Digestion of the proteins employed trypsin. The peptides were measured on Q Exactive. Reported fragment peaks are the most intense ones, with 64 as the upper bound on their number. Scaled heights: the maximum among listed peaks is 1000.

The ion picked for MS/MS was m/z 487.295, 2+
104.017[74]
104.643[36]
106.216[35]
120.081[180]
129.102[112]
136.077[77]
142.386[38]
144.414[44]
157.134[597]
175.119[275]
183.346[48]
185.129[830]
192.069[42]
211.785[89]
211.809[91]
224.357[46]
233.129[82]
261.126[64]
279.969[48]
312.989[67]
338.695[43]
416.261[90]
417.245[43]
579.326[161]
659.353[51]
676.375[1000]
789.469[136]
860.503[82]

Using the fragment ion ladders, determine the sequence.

The precursor ion at m/z 487.295 carries charge 2+, so its neutral mass is 972.575 Da.

The y ions, taken from the C-terminus, build up from water plus a proton (19.018):
y1 175.119: +156.101 = R
y3 416.261: +241.142 = maybe L/I + Q; order not shown
y4 579.326: +163.065 = Y
y5 676.375: +97.049 = P
y6 789.469: +113.094 = L/I
y7 860.503: +71.034 = A
What remains between the final y ion and the whole peptide (MH+)? 113.08 = L/I

Combined: LALPY<gap 241.142>R. These steps give only the mass of each gap. Leu and Ile weigh the same, so both are written L.

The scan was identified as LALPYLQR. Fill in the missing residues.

241.142: LQ, 241.143 by calculation
Its calculated mass is 972.576 Da, and the precursor gives 972.575.

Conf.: 99%
Fragment annotation: 676.375 = y5, 185.129 = b2, 157.134 = a2, 175.119 = y1, 579.326 = y4, 789.469 = y6, 416.261 = y3, 860.503 = y7, 233.129 = int PY-CO, 136.077 = imm. Y, 261.126 = int PY, 659.353 = y5-NH3, 338.695 = y5++